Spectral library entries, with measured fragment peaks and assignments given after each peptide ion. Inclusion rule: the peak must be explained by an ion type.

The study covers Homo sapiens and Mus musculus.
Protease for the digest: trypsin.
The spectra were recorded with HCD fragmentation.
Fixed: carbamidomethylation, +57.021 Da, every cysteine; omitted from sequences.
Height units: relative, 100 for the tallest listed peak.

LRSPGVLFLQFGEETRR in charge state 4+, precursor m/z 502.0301
  120.081 100 = imm(F)
  155.081 5 = int(PG)
  175.119 18 = y1
  233.164 19 = int(LF-CO)
  242.150 6 = int(LQ)
  261.160 10 = int(LF)
  374.194 8 = y6^2
  447.725 19 = y7^2
  511.297 18 = b5
  511.754 39 = y8^2
  568.295 55 = y9^2
  582.373 17 = a6
  610.366 44 = b6
  641.831 70 = y10^2
  695.459 7 = a7
  698.371 21 = y11^2
  723.458 26 = b7
  730.339 5 = y6-NH3
  870.514 11 = b8
  877.420 5 = y7-NH3
Assignment confidence: almost certain, 99%

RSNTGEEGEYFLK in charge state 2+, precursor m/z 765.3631
  120.081 76 = imm(F)
  129.102 43 = y1-H2O
  130.086 36 = y1-NH3
  136.075 76 = imm(Y)
  147.113 69 = y1
  260.197 45 = y2
  407.261 15 = y3
  480.700 16 = b9^2
  570.325 12 = y4
  645.291 13 = b6
  756.372 47 = precursor-H2O^2
  756.854 63 = precursor-NH3^2
  774.334 22 = b7
  831.357 12 = b8
  960.399 100 = b9
  1095.473 14 = a10
  1123.465 84 = b10
  1242.526 30 = a11
  1270.526 88 = b11
  1355.632 33 = y12-H2O
  1356.617 19 = y12-NH3
  1383.624 44 = b12
Assignment confidence: almost certain, 99%

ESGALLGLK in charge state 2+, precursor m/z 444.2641
  129.066 12 = int(GA)
  129.102 48 = y1-H2O
  130.087 34 = y1-NH3
  143.118 14 = int(LG-CO)
  147.113 93 = y1
  157.134 27 = int(AL-CO)
  171.113 12 = int(LG)
  185.128 12 = int(AL)
  189.087 27 = a2
  199.071 43 = b2-H2O
  217.083 17 = b2
  242.151 16 = int(GAL)
  256.094 13 = b3-H2O
  260.196 24 = y2
  272.197 12 = y5^2
  317.218 96 = y3
  327.130 67 = b4-H2O
  430.301 100 = y4
  440.217 17 = b5-H2O
  543.385 92 = y5
  614.421 30 = y6
  671.446 82 = y7
  758.478 26 = y8
Assignment confidence: almost certain, 99%